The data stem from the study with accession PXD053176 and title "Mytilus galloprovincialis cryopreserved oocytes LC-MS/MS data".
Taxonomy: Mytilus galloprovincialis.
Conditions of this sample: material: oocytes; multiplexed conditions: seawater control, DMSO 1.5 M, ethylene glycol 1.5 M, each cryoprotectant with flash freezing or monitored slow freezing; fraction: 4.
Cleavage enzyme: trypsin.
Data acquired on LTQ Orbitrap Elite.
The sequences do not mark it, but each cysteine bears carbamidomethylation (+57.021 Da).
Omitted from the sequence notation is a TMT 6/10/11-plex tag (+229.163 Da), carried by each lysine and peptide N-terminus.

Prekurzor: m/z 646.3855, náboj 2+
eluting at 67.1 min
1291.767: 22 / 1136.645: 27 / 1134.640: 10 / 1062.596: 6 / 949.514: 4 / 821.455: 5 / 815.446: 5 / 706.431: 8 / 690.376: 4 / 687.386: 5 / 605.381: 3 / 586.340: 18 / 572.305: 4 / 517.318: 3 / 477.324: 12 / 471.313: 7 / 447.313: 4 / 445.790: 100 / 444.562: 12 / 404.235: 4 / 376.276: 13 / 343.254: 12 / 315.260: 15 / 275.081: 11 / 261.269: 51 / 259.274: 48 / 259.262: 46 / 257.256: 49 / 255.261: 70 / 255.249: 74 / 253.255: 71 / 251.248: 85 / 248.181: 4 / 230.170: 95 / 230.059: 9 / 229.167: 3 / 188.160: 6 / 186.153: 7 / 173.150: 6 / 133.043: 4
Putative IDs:
* LQN(+0.98)TQTK, probability 0.90
Mods: deamidation on N3
Chemical formula: C50[13C]8H100N12[15N]2O18
Calculated monoisotopic mass: 1290.7549 Da
Mass error: +1.2 ppm
Share of listed intensity explained: 24%
Bond coverage: 6 of 6
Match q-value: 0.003
Assignments:
230.170	cleaved tag
1291.767	precursor
586.340	b3
315.260	a1
376.276	y1
343.254	b1
477.324	y2
706.431	y4
471.313	b2
815.446	b5
687.386	b4
821.455	y5
949.514	y6
605.381	y3